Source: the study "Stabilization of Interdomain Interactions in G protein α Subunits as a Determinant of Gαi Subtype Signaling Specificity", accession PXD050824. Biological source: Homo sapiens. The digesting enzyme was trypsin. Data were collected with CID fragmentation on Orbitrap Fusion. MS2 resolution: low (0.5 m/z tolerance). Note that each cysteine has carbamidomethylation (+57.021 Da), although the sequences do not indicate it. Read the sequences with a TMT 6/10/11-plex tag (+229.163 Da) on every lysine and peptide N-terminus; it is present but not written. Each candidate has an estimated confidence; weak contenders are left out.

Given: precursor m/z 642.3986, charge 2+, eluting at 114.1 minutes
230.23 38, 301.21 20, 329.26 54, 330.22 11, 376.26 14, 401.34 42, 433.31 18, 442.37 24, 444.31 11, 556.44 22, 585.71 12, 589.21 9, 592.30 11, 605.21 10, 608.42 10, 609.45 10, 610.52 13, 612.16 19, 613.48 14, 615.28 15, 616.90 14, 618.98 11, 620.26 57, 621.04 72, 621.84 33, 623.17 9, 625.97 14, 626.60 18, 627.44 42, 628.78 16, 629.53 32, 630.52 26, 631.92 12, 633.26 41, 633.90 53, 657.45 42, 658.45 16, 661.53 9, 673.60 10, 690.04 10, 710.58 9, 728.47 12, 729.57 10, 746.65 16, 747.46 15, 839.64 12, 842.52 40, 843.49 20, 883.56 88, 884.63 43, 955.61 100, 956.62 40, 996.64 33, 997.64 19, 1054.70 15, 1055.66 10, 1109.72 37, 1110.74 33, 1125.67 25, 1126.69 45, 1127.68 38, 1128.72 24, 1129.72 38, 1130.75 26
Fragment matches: 955.61 (y8), 883.56 (b6), 329.26 (b1), 884.63 (b6 M+1), 401.34 (y3), 627.44 (y5), 657.45 (b4), 633.26 (p-H2O^2), 956.62 (y8 M+1), 842.52 (y7), 1109.72 (b8), 996.64 (b7), 442.37 (b2), 556.44 (b3), 843.49 (y7 M+1), 301.21 (a1), 997.64 (b7 M+1), 658.45 (b4 M+1), 728.47 (y6), 609.45 (y5-H2O)
Best candidate: VINTPEILR (99%)
Mods: only the fixed ones | Elemental formula: C55[13C]4H103N14[15N]O16 | Mass error: +1.1 ppm | Explained intensity: 45% | Cleavages seen: 7 of 8 | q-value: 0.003 | Protein: Disintegrin and metalloproteinase domain-containing protein 19 (ADAM19, Q9H013) | Organism: Homo sapiens | Precursor neutral mass: 1282.783 Da | Order not fixed by the main ion series: P5-E6